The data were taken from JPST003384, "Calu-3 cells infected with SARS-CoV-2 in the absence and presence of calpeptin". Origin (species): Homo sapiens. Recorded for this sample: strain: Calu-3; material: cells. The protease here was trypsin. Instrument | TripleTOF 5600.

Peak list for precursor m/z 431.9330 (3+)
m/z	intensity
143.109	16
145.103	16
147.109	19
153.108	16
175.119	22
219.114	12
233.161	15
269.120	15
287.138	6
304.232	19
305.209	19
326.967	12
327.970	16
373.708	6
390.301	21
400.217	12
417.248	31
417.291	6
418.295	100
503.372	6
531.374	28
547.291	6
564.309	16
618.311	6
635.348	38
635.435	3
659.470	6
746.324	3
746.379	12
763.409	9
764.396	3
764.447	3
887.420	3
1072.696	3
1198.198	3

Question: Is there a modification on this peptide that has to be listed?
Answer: Yes. On the peptide: an iTRAQ 8-plex tag on the N-terminus.

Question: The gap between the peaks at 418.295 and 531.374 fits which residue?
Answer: Gap: 113.079 | Match: leucine or isoleucine (L/I) | Residue mass: 113.084

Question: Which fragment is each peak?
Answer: y1 (175.119), internal AF (219.114), y2-NH3 (287.138), whole tag (305.209), a1 (390.301), y3-NH3 (400.217), y3 (417.248), b1 (418.295), b2 (531.374), y4-NH3 (547.291), y4 (564.309), y5 (635.348), y6-NH3 (746.379), y6 (763.409)

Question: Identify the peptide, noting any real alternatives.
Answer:
#1 [+304.2054]-LLQAFLER [0.99]

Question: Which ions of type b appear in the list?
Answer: b1 and b2.

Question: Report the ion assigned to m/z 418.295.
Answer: The ion observed at m/z 418.295 is b1. It represents the first residue (L), charge 1+.

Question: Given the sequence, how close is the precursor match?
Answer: Error +1.0 ppm vs. calculated m/z 431.9326.